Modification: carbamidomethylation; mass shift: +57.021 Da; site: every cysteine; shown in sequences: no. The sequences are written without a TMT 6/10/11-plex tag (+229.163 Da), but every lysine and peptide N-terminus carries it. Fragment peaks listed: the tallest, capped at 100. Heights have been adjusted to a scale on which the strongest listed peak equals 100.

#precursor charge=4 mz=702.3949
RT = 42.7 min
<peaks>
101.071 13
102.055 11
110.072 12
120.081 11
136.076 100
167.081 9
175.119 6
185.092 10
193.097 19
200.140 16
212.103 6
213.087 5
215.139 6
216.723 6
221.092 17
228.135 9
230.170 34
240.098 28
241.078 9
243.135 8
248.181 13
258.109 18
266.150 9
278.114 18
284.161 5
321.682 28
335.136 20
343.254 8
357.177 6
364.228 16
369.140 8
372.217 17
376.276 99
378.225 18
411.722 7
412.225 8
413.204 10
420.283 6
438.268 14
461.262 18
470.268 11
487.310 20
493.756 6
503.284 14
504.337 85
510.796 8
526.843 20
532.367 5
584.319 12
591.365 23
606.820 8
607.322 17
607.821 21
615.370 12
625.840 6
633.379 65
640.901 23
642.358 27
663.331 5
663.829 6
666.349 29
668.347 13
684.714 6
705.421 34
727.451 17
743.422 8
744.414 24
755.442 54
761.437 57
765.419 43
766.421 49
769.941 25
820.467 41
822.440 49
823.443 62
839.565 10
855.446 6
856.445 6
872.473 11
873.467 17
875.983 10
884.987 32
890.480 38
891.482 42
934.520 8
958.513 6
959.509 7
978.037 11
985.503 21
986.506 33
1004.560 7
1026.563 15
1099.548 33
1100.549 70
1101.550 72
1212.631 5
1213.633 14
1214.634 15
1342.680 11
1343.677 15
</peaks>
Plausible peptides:
1) AHFGLPSVETEEVEGRPPIGVK (0.99)
Theoretical neutral mass: 2805.5431 Da | Error: +2.6 ppm | Intensity explained: 32% | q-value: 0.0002 | Stretches of unproven order: A1-H2, F3-G4, G15-R16, P17-I19, G20-V21
Peaks accounted for: 376.276 = y(1), 532.367 = y(3), 839.565 = y(6), 420.283 = y(6) 2+, 526.843 = y(8) 2+, 591.365 = y(9) 2+, 640.901 = y(10) 2+, 705.421 = y(11) 2+, 769.941 = y(12) 2+, 820.467 = y(13) 2+, 884.987 = y(14) 2+, 934.520 = y(15) 2+, 978.037 = y(16) 2+, 1026.563 = y(17) 2+, 684.714 = y(17) 3+, 438.268 = b(2), 642.358 = b(4), 321.682 = b(4) 2+, 755.442 = b(5), 378.225 = b(5) 2+, 470.268 = b(7) 2+, 584.319 = b(9) 2+, 875.983 = y(14)-H2O 2+, 461.262 = b(7)-H2O 2+, 510.796 = b(8)-H2O 2+, 625.840 = b(10)-H2O 2+, 727.451 = a(5), 266.150 = int PSV-H2O, 284.161 = int PSV, 413.204 = int PSVE, 102.055 = Imm-E, 110.072 = Imm-H, 120.081 = Imm-F, 230.170 = cleaved tag
Apparently also in the isolation window: LCYVGYNIEQEQK (3+), giving 503.284 = b(2), 504.337 = y(2), 633.379 = y(3), 666.349 = b(3), 761.437 = y(4), 765.419 = b(4), 822.440 = b(5), 890.480 = y(5), 985.503 = b(6), 1099.548 = b(7), 1212.631 = b(8)

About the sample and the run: Material from Rattus norvegicus was analysed. Sample details: material: adenohypophysis; multiplexed conditions: negative control and GnRH (gonadorelin) treated. Enzyme used for proteolysis: trypsin. Spectra from Q Exactive HF, fragmentation method HCD.